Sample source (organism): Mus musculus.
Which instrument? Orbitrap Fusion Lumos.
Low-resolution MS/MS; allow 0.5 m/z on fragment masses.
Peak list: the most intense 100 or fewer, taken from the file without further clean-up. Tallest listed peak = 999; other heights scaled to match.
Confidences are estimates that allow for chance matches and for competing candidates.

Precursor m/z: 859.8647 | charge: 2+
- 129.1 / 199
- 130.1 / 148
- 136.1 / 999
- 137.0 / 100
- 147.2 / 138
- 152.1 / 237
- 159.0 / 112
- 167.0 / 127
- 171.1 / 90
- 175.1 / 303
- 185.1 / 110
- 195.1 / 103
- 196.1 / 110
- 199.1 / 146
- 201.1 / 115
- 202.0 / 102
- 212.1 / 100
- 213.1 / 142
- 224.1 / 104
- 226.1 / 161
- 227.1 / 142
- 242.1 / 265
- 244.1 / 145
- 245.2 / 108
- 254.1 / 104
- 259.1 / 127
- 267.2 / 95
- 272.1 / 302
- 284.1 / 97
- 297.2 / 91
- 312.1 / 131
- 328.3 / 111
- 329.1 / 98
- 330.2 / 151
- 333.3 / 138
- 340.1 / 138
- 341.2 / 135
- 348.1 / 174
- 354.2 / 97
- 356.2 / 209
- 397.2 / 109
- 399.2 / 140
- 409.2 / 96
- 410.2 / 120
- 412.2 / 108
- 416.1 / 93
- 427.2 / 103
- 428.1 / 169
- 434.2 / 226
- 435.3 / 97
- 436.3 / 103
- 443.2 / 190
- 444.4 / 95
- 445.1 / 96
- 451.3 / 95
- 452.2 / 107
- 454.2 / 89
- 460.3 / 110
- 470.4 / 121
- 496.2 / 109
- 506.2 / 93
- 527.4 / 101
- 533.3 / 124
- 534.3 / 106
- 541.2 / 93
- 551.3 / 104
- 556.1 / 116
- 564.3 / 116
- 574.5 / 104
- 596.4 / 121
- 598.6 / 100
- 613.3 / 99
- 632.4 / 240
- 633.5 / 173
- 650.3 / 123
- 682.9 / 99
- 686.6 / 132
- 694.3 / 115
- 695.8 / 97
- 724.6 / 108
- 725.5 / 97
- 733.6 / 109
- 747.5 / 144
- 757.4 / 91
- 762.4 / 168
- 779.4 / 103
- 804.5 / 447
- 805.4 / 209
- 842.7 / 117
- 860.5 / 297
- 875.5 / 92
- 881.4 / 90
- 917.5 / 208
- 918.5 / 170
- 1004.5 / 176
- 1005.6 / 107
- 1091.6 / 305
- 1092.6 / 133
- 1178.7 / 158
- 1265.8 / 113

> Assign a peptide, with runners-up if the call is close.
S[+79.9663]GDNSSSSLGDVVTGTR, probability 95%

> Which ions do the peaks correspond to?
175.1 → y1
242.1 → b3-H3PO4
259.1 → y2-NH3
312.1 → a3
333.3 → y3
340.1 → b3
356.2 → b4-H3PO4
434.2 → y4
443.2 → b5-H3PO4
454.2 → b4
533.3 → y5
541.2 → b5
632.4 → y6
747.5 → y7
804.5 → y8
805.4 → y8 M+1
917.5 → y9
1004.5 → y10
1005.6 → y10 M+1
1091.6 → y11
1092.6 → y11 M+1
1178.7 → y12

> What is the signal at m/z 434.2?
At m/z 434.2: y4, corresponding to the last 4 residues (TGTR), charge 1+.

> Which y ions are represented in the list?
y1, y3, y4, y5, y6, y7, y8, y9, y10, y11 and y12.

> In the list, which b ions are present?
b3, b4 and b5.

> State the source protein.
Voltage-dependent L-type calcium channel subunit beta-1 (Cacnb1, Q8R3Z5), residues 186 to 202.